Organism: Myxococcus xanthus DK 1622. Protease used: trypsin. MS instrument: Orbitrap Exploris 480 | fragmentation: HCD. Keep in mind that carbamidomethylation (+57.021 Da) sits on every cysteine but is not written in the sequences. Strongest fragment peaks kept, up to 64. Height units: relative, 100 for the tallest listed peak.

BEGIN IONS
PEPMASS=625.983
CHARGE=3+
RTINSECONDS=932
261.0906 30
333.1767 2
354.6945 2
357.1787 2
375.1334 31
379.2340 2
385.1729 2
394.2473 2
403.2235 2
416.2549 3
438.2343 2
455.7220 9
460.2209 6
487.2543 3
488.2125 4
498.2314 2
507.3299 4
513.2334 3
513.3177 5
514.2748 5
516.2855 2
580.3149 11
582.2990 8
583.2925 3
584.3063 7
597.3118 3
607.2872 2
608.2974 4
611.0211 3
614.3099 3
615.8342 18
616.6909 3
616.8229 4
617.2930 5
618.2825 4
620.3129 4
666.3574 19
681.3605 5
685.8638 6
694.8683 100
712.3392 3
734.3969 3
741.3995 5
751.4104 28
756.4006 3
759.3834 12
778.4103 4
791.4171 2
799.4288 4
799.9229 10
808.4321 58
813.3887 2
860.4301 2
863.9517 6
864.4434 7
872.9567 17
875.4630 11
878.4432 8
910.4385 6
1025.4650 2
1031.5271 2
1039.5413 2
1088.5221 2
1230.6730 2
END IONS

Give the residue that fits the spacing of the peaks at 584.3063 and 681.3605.
Spacing 97.0542 -> proline (P), residue mass 97.0528.

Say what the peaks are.
333.18 → y(3)
487.25 → y(5)
584.31 → y(6)
681.36 → y(7)
778.41 → y(8)
875.46 → y(9)
438.23 → y(9)²⁺
516.29 → y(10)²⁺
580.31 → y(12)²⁺
615.83 → y(13)²⁺
666.36 → y(14)²⁺
694.87 → y(15)²⁺
751.41 → y(16)²⁺
808.43 → y(17)²⁺
872.96 → y(18)²⁺
261.09 → b(2)
375.13 → b(3)
488.21 → b(4)
685.86 → y(15)-H2O²⁺
799.43 → y(17)-H2O²⁺
799.92 → y(17)-NH3²⁺
863.95 → y(18)-H2O²⁺
864.44 → y(18)-NH3²⁺
460.22 → a(4)
620.31 → precursor-NH3³⁺
357.18 → internal ENL

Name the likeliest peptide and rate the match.
MENLGTAGARPPPPPGGEK
Certainty: 99%
Not ruled out: none

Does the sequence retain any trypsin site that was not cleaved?
There are none.

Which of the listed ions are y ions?
y3, y5, y6, y7, y8, y9, y10, y12, y13, y14, y15, y16, y17 and y18.

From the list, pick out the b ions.
b2, b3 and b4.